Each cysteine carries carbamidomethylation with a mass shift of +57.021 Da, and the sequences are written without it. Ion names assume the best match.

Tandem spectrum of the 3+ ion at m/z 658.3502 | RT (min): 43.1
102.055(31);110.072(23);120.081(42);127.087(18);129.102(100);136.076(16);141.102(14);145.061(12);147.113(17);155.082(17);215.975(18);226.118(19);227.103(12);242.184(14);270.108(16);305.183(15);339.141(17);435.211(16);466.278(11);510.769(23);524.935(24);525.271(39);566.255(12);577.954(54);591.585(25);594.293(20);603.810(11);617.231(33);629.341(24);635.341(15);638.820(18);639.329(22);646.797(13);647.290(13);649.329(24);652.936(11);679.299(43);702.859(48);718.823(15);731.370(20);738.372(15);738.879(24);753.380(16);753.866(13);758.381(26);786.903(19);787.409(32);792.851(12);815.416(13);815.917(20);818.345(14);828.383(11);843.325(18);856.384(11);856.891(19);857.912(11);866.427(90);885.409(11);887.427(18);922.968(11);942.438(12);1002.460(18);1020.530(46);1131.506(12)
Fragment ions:
147.113 → y1 +K
753.380 → y12^2
866.427 → y14^2 +PE
577.954 → y14^3
922.968 → y15^2 +L
242.184 → b2 +KL
129.102 → y1-H2O
857.912 → y14-NH3^2
102.055 → imm E
110.072 → imm H
120.081 → imm F
136.076 → imm Y
Best match: KLPEKEAENYFHSRPK (prob. 90%)
Modified residues: none | Mass error: +6.1 ppm | Matched intensity: 30% | Cleavages seen: 4 of 15 | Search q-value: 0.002 | Source protein: Pyridoxine-5'-phosphate oxidase (Pnpo, Q91XF0) | Residues the ladder does not order: P3-E4, K5-P15
Further peaks fit a co-eluting peptide: SNHYDPEEDEEYYRK, charge 3, m/z 658.61; its peaks: b3 339.141, y3 466.278, b5 617.231, y4 629.341, y5 758.381, b7 843.325, y6 887.427, y7 1002.460

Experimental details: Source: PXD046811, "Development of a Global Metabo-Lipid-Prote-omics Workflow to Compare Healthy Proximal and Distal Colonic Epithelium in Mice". The sample originates from Mus musculus. Sample conditions: genotype: wild type; health: healthy. The proteins had been digested by trypsin. These are HCD spectra acquired on Q Exactive HF-X.